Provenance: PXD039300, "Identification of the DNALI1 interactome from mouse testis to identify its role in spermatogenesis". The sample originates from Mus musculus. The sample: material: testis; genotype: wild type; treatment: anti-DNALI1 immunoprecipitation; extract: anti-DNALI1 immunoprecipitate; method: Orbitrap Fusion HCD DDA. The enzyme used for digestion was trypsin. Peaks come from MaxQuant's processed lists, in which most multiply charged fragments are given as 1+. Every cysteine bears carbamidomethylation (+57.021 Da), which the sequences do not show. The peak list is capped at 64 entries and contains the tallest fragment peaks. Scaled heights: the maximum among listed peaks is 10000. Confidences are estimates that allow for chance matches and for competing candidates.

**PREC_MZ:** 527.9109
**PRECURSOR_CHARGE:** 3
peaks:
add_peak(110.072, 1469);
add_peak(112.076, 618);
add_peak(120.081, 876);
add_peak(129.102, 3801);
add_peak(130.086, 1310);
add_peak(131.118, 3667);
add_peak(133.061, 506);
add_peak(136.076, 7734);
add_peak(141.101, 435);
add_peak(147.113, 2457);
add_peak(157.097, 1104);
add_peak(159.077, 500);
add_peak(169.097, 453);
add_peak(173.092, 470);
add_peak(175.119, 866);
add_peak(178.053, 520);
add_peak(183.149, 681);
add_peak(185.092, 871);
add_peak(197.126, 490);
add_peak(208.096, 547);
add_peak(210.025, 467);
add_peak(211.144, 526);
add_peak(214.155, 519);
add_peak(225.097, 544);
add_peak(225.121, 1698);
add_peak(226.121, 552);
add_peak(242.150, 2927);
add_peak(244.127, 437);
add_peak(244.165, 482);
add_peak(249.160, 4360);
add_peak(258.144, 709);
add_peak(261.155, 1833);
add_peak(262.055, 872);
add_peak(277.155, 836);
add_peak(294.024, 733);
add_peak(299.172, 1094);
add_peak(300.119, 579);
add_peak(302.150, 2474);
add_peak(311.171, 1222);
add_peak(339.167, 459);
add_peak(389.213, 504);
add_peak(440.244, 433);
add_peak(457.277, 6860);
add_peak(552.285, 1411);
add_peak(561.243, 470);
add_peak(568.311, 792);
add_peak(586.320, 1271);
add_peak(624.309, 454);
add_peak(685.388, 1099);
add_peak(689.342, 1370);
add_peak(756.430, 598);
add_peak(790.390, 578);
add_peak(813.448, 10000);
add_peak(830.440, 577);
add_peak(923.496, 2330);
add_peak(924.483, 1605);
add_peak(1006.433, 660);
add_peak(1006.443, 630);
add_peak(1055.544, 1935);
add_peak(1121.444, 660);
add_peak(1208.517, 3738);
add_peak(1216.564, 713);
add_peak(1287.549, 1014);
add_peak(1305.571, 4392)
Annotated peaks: y1 +K at 147.113; y3 +NQ at 389.213; y4 +Y at 552.285; y5 +H at 689.342; y6 +T at 790.390; y8 +SE at 1006.443; y9++ +D at 561.243; y10 +S at 1208.517; y11 +P at 1305.571; b2 +IY at 277.155; y1-H2O at 129.102; y1-NH3 at 130.086; y2-NH3 at 258.144; y11-H2O at 1287.549; a2 at 249.160; internal-PSD at 300.119; immonium H at 110.072; immonium Y at 136.076
Best hit: IYPSDSETHYNQK - 99%
Molecular formula: C69H100N18O25
Calculated monoisotopic mass: 1580.7107 Da
Share of listed intensity explained: 39%
Bond coverage: 9 of 12
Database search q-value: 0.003
Neutral mass: 1580.711 Da
Peptide ends: one end was not made by the enzyme
Stretches of unproven order: I1-Y2, S6-E7, N11-Q12